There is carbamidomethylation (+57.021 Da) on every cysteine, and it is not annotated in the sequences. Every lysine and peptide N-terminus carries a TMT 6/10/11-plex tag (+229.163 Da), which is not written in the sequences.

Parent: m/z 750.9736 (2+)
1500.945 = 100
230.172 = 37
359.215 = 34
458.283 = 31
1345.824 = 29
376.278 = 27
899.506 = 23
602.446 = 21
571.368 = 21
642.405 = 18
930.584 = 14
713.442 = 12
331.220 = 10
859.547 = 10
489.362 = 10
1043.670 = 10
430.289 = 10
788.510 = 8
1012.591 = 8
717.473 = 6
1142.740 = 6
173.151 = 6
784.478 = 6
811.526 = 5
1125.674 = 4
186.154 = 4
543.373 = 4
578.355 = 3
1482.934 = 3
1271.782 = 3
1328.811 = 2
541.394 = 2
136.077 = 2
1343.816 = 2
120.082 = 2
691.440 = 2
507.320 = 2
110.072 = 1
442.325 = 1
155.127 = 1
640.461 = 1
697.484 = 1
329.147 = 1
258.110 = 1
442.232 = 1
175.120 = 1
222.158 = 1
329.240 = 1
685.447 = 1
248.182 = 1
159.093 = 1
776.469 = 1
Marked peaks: parent = 1500.95, tag ion = 230.17, b1 = 359.22, b2 = 458.28, y1 = 376.28, b7 = 899.51, y3 = 602.45, b3 = 571.37, b4 = 642.41, y7 = 930.58, b5 = 713.44, a1 = 331.22, y6 = 859.55, y2 = 489.36, y8 = 1043.67, a2 = 430.29, y5 = 788.51, b8 = 1012.59, y4 = 717.47, y9 = 1142.74, b6 = 784.48, b9 = 1125.67, a3 = 543.37, internal-AAAD = 329.15, internal-AAD = 258.11, a5 = 685.45
Interpretation: EVIAAADLLK
Certainty: secure
Modifications: only the fixed ones
Molecular formula: C63[13C]8H123N13[15N]2O19
Monoisotopic mass: 1499.9329 Da
Precursor error: -0.2 ppm
Share of listed intensity explained: 84%
Cleavages seen: 9 of 9
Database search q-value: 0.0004
From protein: Pyruvate dehydrogenase E1 component (pdhA, Q59097)
Position in protein: 745-754
Organism: Cupriavidus necator
Order not shown by the fragments: none

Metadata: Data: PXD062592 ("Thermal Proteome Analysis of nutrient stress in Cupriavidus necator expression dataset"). The analysed material came from Cupriavidus necator H16. Sample details: strain: H16; material: cells. Digestion protease: trypsin. For these measurements the instrument was Q Exactive. Note that fragments of known charge are reported as if singly charged.